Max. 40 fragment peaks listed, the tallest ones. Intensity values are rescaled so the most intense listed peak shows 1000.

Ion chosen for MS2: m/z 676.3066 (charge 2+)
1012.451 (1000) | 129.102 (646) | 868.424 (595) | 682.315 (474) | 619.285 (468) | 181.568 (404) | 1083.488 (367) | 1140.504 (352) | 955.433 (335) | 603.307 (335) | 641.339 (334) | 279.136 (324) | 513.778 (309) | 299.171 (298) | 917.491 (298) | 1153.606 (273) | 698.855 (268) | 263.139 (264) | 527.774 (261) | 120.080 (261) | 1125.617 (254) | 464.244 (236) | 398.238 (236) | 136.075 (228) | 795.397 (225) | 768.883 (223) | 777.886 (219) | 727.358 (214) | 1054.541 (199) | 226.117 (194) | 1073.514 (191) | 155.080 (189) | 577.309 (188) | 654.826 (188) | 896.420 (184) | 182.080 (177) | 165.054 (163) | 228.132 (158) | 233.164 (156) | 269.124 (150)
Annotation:
| m/z | ion |
|---|---|
| 182.080 | y1 +Y |
| 682.315 | y6 |
| 795.397 | y7 +I |
| 955.433 | y8 +C[Carbamidomethyl] |
| 1012.451 | y9 +G |
| 1083.488 | y10 +A |
| 1140.504 | y11 +G |
| 619.285 | y12++ +P |
| 269.124 | b4 |
| 226.117 | internal PGA |
| 136.075 | immonium Y |
Best match: GGPGAGC[Carbamidomethyl]ISEGRAY - 0.99
PTMs: carbamidomethylation on C7
Formula: C55H86N18O20S
Calculated monoisotopic mass: 1350.5986 Da
Precursor mass error: -0.0 ppm
Cleavages seen: 8 of 13
Protein match: Fructosamine-3-kinase (FN3K, Q9H479)
Neutral mass: 1350.599 Da
Order not fixed by the main ion series: S9-A13

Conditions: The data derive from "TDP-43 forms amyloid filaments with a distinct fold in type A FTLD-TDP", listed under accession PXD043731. Species: Homo sapiens. Cleaved with chymotrypsin. Fragmentation was carried out by HCD, with Orbitrap Eclipse as the instrument.